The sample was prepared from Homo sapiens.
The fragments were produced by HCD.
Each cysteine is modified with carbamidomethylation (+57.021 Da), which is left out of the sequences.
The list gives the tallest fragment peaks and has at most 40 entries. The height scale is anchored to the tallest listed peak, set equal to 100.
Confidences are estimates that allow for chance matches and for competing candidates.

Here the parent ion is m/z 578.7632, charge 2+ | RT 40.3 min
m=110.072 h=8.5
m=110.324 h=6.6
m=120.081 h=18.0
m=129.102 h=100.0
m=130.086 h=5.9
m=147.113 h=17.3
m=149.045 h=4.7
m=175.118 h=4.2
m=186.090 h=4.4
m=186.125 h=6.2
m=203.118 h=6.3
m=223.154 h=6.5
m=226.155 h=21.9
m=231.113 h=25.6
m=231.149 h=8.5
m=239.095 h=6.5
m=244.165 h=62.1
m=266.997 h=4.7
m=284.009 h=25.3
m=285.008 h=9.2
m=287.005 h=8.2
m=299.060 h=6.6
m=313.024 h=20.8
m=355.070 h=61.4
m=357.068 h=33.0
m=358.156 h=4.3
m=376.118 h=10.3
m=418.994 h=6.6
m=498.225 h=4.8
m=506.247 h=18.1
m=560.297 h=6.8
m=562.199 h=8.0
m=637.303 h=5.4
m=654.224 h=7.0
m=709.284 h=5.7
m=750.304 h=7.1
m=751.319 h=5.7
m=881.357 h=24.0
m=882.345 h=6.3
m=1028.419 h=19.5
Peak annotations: 147.113 -> y1, 244.165 -> y2, 506.247 -> y4, 750.304 -> y6, 881.357 -> y7, 1028.419 -> y8, 129.102 -> y1-H2O, 130.086 -> y1-NH3, 226.155 -> y2-H2O, 376.118 -> int. MED, 120.081 -> immonium F
Proposed peptide: KFMEDMMPK
P(correct): 99%
Elemental formula: C50H81N11O14S3
Monoisotopic mass: 1155.5127 Da
Error: -0.7 ppm
Matched intensity: 49%